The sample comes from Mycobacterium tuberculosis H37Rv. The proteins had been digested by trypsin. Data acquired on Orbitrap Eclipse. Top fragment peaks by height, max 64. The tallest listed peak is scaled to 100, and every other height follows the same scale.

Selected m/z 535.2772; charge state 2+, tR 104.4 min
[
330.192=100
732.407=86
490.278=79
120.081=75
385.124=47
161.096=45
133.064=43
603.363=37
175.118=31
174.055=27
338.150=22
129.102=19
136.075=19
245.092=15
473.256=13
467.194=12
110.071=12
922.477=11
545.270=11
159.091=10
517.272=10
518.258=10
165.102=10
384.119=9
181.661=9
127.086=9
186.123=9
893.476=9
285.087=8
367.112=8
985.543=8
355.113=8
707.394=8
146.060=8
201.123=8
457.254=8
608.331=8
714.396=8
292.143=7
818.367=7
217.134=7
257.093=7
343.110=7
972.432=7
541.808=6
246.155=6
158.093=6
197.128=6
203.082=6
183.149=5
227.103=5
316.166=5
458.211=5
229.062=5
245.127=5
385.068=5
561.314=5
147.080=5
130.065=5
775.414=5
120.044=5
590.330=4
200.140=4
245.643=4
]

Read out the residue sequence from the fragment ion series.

Precursor at m/z 535.2772 and 2+, hence neutral mass 1068.540 Da.

y-ion series, C-terminus onward, starting at 19.018 (water plus a proton):
y1 175.118: +156.100 = R
y2 246.155: +71.037 = A
y4 490.278: +244.123 = a gap that may be F + P, or L/I + M (this step gives no order)
y5 603.363: +113.085 = L/I
y6 732.407: +129.044 = E
y7 922.477: +190.070 = W(+3.99)
Interval from the last y ion to the full peptide (MH+): 147.07 = F

b series, read from the N-terminus, beginning at a proton (1.007):
b? 338.150: +337.143 = residues not identified by this step
b? 467.194: +129.044 = E

What the steps support is FW(+3.99)EL<gap 244.123>AR; they leave the rest open. Each L may be isoleucine.

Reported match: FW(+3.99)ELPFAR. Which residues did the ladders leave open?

244.123 Da is PF, whose residues add up to 244.121.
The peptide's calculated mass is 1068.539 Da.

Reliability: 90%
Marked peaks:
175.118: y1
246.155: y2
490.278: y4
245.643: y4++
603.363: y5
732.407: y6
922.477: y7
338.150: b2
467.194: b3
158.093: y1-NH3
473.256: y4-NH3
714.396: y6-H2O
316.166: internal PFA
120.081: imm F
159.091: imm W